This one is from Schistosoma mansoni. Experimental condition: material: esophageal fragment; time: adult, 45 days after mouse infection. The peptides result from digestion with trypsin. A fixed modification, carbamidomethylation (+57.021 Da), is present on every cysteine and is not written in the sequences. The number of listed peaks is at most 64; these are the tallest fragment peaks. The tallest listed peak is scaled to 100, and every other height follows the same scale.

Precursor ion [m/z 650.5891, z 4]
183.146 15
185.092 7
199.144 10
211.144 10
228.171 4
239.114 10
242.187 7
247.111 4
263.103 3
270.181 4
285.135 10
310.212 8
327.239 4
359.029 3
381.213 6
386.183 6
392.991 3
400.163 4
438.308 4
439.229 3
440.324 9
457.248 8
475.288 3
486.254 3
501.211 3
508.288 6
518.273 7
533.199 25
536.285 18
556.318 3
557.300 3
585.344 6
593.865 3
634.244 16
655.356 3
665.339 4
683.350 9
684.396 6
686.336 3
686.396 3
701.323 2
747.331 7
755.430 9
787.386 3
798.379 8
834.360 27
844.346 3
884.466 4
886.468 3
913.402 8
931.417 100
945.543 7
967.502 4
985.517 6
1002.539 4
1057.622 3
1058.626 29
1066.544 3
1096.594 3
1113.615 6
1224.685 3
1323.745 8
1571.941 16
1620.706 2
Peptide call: VVKLEDAETKPIVM[+15.9949]VPSITHFDD
How sure: 99%
Other contenders: none
Elemental formula: C116H187N27O38S
Error: +0.8 ppm
Explained intensity: 71%
Backbone bonds with an ion: 14 of 22
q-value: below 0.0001
Organism: Schistosoma mansoni
Neutral mass: 2598.327 Da
What each peak is: 533.199 -> y4, 634.244 -> y5, 747.331 -> y6, 834.360 -> y7, 931.417 -> y8, 199.144 -> b2, 327.239 -> b3, 440.324 -> b4, 684.396 -> b6, 755.430 -> b7, 884.466 -> b8, 985.517 -> b9, 1113.615 -> b10, 1323.745 -> b12, 913.402 -> y8-H2O, 686.336 -> y12-H2O 2+, 310.212 -> b3-NH3, 967.502 -> b9-H2O, 1096.594 -> b10-NH3, 185.092 -> internal PS, 211.144 -> internal PI, 228.171 -> internal VK, 239.114 -> internal TH, 242.187 -> internal KL, 247.111 -> internal VM[+15.9949], 263.103 -> internal FD, 285.135 -> internal HF, 386.183 -> internal THF, 400.163 -> internal HFD, 438.308 -> internal KPIV, 439.229 -> internal SITH, 457.248 -> internal PIVM[+15.9949], 486.254 -> internal KLED, 501.211 -> internal THFD, 536.285 -> internal PSITH, 556.318 -> internal PIVM[+15.9949]V, 683.350 -> internal PSITHF